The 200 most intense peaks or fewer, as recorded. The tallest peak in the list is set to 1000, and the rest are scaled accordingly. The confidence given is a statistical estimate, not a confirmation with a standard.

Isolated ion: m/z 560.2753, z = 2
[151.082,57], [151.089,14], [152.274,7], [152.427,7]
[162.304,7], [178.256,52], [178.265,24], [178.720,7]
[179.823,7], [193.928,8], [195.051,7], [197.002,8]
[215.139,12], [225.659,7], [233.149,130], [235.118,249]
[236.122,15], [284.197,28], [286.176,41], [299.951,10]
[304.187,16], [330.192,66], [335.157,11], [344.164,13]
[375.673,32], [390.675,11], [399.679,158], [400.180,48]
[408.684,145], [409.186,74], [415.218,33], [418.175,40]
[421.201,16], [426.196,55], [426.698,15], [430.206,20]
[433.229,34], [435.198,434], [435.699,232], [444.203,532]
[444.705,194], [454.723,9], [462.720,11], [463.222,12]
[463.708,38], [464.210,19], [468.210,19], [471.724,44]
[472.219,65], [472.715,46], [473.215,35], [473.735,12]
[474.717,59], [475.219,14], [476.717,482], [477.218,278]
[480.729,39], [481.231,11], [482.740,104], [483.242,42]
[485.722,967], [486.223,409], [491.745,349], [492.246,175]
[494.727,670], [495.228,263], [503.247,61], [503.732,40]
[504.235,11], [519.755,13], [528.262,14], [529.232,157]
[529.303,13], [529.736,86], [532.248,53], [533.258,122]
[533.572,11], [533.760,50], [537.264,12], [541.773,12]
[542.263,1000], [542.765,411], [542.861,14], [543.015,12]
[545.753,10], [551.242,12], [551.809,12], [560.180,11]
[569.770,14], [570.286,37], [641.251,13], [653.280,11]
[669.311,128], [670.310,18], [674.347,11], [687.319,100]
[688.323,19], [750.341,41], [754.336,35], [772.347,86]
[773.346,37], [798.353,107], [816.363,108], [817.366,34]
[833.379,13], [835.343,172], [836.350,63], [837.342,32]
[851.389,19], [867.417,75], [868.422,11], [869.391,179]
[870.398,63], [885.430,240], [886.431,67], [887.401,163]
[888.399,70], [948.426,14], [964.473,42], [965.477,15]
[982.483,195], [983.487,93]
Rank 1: HPISDHEATL
How sure: 65%
Lower-ranked matches: HPLSDHEATL (prob. 35%)
The sequence fits with Ile and with Leu.
Measured neutral mass: 1118.536 Da
Peak labels for the leading candidate: y2-H2O at 215.14, y2 at 233.15, b2 at 235.12, b2 13C at 236.12, y3-H2O at 286.18, y3 at 304.19, b3-H2O at 330.19, b6-H2O^2+ at 335.16, b6^2+ at 344.16, b7-H2O^2+ at 399.68, b7-H2O^2+ 13C at 400.18, b7^2+ at 408.68, b7^2+ 13C at 409.19, y4-H2O at 415.22, y4 at 433.23, b8-H2O^2+ at 435.20, b8-H2O^2+ 13C at 435.70, b8^2+ at 444.20, b8^2+ 13C at 444.71, y9-H2O^2+ at 482.74, y9-H2O^2+ 13C at 483.24, b9-H2O^2+ at 485.72, b9-H2O^2+ 13C at 486.22, y9^2+ at 491.75, y9^2+ 13C at 492.25, b9^2+ at 494.73, b9^2+ 13C at 495.23, b5-H2O at 532.25, y5 at 570.29, b6-H2O at 669.31, b6-H2O 13C at 670.31, b6 at 687.32, b6 13C at 688.32, y7-H2O at 754.34, y7 at 772.35, y7 13C at 773.35, b7-H2O at 798.35, b7 at 816.36, b7 13C at 817.37, y8-H2O at 867.42, y8-H2O 13C at 868.42, b8-H2O at 869.39, b8-H2O 13C at 870.40, y8 at 885.43, y8 13C at 886.43, b8 at 887.40, b8 13C at 888.40, y9-H2O at 964.47, y9-H2O 13C at 965.48, y9 at 982.48, y9 13C at 983.49

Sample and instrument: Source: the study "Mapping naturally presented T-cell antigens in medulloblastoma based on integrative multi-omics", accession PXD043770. The sample material stems from Homo sapiens. Conditions of this sample: material: brain tumor tissue; clinical group: medulloblastoma; extract: HLA class I immunoprecipitation (W6/32). Undigested sample; no protease applied. Which instrument and fragmentation? Orbitrap Fusion Lumos and CID.